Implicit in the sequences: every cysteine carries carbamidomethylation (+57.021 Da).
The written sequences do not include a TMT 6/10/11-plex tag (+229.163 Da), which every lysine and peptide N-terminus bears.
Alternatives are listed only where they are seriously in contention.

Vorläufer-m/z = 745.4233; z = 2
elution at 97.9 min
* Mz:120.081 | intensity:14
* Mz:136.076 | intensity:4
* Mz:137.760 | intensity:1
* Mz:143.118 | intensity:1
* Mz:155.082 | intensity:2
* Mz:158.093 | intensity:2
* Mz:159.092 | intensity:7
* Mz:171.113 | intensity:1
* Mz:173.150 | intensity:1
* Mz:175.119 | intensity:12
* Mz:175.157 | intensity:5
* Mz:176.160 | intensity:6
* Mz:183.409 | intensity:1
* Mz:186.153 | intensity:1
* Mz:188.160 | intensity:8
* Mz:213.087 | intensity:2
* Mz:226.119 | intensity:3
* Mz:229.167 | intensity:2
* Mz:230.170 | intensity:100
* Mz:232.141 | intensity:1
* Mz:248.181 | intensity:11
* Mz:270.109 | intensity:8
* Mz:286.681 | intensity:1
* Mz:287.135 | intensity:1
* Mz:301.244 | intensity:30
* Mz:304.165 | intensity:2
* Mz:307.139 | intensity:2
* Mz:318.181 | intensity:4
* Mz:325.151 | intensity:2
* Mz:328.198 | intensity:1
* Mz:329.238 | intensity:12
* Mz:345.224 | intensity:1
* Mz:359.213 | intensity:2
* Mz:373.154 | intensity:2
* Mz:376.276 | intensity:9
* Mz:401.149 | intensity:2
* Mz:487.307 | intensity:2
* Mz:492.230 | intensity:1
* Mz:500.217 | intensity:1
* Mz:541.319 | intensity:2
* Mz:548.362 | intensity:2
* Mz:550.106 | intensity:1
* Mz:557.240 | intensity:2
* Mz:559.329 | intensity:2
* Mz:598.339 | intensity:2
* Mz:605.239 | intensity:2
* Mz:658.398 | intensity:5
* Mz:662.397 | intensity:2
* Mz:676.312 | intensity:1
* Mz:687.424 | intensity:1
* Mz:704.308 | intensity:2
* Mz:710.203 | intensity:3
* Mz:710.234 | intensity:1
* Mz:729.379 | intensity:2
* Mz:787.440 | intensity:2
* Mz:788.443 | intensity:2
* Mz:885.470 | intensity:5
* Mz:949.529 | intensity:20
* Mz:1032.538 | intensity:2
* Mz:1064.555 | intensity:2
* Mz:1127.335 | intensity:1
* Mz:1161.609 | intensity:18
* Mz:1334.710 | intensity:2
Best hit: VPDGMVGFIIGR (confident)
PTMs: only the fixed ones; Molecular formula: C65[13C]4H113N16[15N]O17S; Monoisotopic mass: 1488.8326 Da; Mass error: -0.3 ppm; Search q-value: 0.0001; Source protein: Far upstream element-binding protein 1 (Fubp1, Q91WJ8); Order taken from the database: none
Fragment ions:
120.081 → F immonium
158.093 → y1-NH3
175.119 → y1
230.170 → tag ion
232.141 → y2
270.109 → int(PDG)
301.244 → a1
304.165 → int(VGF)
318.181 → int(GFI)
328.198 → y3-NH3
329.238 → b1
345.224 → y3
401.149 → int(PDGM)
500.217 → int(PDGMV)
541.319 → b3
557.240 → int(PDGMVG)
598.339 → b4
662.397 → y6
729.379 → b5
885.470 → b7
949.529 → y9
1032.538 → b8
1064.555 → y10
1161.609 → y11

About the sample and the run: Organism of origin: Mus musculus. Recorded for this sample: material: liver. The proteins underwent trypsin digestion. Measured on Q Exactive HF.